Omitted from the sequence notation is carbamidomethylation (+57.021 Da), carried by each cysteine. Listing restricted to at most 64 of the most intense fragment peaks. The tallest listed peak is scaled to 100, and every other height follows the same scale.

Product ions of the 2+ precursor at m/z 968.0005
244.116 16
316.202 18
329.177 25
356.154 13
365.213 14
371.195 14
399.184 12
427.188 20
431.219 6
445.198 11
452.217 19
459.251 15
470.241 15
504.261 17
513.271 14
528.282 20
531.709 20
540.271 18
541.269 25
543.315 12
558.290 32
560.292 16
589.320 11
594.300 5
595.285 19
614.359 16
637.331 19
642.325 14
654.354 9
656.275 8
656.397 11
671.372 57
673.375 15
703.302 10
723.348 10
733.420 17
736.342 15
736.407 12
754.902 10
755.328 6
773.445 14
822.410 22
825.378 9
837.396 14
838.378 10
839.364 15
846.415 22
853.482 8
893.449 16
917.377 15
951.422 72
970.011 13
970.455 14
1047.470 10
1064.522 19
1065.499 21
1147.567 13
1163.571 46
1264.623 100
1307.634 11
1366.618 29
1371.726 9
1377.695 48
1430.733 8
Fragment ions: {"594.30": "y(5)", "723.35": "y(6) +E", "837.40": "y(7) +N", "951.42": "y(8) +N", "1064.52": "y(9) +L", "1163.57": "y(10) +V", "1264.62": "y(11) +T", "1377.70": "y(12) +I", "329.18": "b(3) +SQL", "558.29": "b(6) +SAA", "671.37": "b(7) +I", "1047.47": "y(9)-NH3", "1430.73": "y(13)-H2O", "399.18": "b(4)-NH3", "540.27": "b(6)-H2O", "541.27": "b(6)-NH3", "654.35": "b(7)-NH3", "853.48": "b(9)-H2O"}
Best candidate: SQLSAAITVLNNESNFAR, probability 0.99
Modified residues: none | Formula: C82H135N25O29 | Calculated monoisotopic mass: 1933.9858 Da | Precursor mass error: +0.4 ppm | Observed mass: 1933.986 Da | Termini: one end was not made by the enzyme | Residues whose order the peaks leave open: S1-L3, S4-A6, S14-R18

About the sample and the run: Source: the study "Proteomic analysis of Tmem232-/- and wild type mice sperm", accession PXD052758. Species of origin: Mus musculus. Sample conditions: material: sperm from caudal epididymis; time: 8 weeks old; multiplexed genotypes: Tmem232 knockout and wild type. Peptides were produced with trypsin as the protease. MS used: timsTOF Pro. Fragment peaks have been charge-reduced to 1+ wherever their charge could be determined.